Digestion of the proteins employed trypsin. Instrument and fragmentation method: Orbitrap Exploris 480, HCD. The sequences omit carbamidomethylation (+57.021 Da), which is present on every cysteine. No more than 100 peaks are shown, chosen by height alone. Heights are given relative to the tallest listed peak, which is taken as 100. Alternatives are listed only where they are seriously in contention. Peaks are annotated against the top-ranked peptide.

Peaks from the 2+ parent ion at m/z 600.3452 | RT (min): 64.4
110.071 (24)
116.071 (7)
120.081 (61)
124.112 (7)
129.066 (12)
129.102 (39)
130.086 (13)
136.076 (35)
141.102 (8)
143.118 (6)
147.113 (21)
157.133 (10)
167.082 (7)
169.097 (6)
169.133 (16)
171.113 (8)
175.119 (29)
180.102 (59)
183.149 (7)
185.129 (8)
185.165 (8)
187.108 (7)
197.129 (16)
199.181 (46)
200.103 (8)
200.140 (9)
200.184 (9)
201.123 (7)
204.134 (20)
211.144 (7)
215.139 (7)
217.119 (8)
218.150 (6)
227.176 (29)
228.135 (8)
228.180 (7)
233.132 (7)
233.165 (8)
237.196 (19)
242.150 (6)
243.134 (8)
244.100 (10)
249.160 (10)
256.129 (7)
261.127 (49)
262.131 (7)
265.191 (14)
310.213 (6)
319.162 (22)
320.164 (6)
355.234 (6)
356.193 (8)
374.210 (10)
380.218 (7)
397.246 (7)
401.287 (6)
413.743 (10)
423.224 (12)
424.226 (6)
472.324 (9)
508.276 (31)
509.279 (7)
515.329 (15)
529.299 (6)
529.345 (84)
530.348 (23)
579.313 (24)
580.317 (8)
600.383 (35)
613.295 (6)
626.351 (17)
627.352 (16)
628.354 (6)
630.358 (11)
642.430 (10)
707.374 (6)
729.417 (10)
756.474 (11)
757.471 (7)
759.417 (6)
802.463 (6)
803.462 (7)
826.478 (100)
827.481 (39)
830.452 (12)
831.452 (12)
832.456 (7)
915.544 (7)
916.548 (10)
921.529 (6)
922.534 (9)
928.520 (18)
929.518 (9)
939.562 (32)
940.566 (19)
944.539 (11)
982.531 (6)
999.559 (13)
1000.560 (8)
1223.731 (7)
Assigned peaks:
175.119 y1
197.129 b2-CH4SO
233.132 a2
242.150 int(VAA)
261.127 b2
262.131 b2 isotope
310.213 b3-CH4SO
374.210 b3
413.743 y8++
515.329 y5
630.358 y6
826.478 y8
827.481 y8 isotope
922.534 y9-NH3
939.562 y9
940.566 y9 isotope
Peptide call: LM[Oxidation]LPVDVVAAR (confidence 99%)
Mods: oxidation on M2
Calculated monoisotopic mass: 1198.6744 Da
Precursor mass error: +1.2 ppm
Explained intensity: 24%
Observed mass: 1198.676 Da